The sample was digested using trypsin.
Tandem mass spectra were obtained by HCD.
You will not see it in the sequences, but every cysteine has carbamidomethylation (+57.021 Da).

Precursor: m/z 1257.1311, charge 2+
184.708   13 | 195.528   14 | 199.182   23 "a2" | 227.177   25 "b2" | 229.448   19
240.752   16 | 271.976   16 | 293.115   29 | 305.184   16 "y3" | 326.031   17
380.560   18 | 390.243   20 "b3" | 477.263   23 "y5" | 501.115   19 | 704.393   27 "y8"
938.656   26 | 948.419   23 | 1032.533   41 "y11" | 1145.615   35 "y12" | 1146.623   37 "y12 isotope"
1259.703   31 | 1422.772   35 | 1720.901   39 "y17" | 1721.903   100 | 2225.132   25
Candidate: LLYECNPMAYIIEQAGGLATTGK
Match confidence: probable
PTMs: only the fixed ones
Chemical formula: C111H177N27O35S2
Mass error: +5.4 ppm
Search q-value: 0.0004
Neutral mass: 2512.248 Da